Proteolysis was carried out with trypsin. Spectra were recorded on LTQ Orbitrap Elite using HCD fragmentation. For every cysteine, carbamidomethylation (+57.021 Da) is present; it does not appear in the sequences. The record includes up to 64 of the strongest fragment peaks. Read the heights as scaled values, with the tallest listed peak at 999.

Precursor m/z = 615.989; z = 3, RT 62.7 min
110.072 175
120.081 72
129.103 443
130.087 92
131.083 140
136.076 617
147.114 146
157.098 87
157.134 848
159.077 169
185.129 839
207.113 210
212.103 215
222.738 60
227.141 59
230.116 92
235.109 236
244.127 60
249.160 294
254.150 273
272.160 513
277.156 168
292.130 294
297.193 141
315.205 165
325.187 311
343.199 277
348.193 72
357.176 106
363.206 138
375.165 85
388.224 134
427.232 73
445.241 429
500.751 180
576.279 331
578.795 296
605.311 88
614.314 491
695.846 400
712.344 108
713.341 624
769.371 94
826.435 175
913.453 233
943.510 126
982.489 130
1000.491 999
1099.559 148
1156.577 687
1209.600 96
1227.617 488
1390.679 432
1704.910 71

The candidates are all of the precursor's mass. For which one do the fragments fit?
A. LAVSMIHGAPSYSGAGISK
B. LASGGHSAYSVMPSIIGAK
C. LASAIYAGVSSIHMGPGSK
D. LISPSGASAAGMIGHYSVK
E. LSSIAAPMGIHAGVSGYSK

Option C: LASAIYAGVSSIHMGPGSK. Number of matched b and y ions: 4 for A, 3 for B, 20 for C, 1 for D and 1 for E.

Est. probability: 0.99
Ion assignments: H immonium = 110.072, y1-H2O = 129.103, y1-NH3 = 130.087, internal-AS-CO = 131.083, Y immonium = 136.076, y1 = 147.114, internal-GV = 157.098, a2 = 157.134, internal-AS = 159.077, b2 = 185.129, internal-YA-CO = 207.113, internal-GPG = 212.103, internal-ASA = 230.116, internal-YA = 235.109, internal-GVS = 244.127, internal-IY-CO = 249.160, b3-H2O = 254.150, b3 = 272.160, internal-IY = 277.156, internal-YAG = 292.130, a4 = 315.205, b4-H2O = 325.187, b4 = 343.199, internal-AIY = 348.193, y7(2+) = 357.176, y4 = 388.224, y5-H2O = 427.232, y5 = 445.241, y10(2+) = 500.751, y6 = 576.279, y12(2+) = 578.795, y13-H2O(2+) = 605.311, y13(2+) = 614.314, y14(2+) = 695.846, y7 = 713.341, y8 = 826.435, y9 = 913.453, y10-H2O = 982.489, y10 = 1000.491, y11 = 1099.559, y12 = 1156.577, y13-H2O = 1209.600, y13 = 1227.617, y14 = 1390.679